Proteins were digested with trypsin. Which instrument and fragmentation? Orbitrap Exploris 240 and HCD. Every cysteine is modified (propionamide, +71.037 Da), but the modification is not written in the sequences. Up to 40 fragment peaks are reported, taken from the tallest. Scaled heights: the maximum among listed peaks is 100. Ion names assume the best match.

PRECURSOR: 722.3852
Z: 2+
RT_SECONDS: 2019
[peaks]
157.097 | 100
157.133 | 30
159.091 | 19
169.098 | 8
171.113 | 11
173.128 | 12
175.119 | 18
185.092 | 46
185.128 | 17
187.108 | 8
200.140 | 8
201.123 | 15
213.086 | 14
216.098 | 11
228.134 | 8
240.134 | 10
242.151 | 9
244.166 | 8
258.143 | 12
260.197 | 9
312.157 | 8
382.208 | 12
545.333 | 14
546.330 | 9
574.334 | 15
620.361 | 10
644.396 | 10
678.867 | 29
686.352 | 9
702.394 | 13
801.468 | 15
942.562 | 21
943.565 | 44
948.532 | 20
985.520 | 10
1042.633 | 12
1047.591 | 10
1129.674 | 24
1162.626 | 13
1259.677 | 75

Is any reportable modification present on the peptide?
No reportable modification.

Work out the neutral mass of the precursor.
Subtract 1.00728 from the m/z and multiply the result by 2: 1442.756 Da.

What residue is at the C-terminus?
Lysine (K)

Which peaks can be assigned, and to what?
y4 574.334 | y5 702.394 | y6 801.468 | y7 948.532 | y8 1047.591 | y9 1162.626 | y10 1259.677 | y11²⁺ 678.867 | b2 185.092 | y2-NH3 258.143 | a2 157.097 | internal VQ-CO 200.140 | internal PD 213.086 | internal VQ 228.134 | internal LQ 242.151 | internal PDV 312.157 | internal PDVFVQ 686.352 | W immonium 159.091

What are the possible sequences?
SPPDVFVQWLQK
Posterior probability: 99%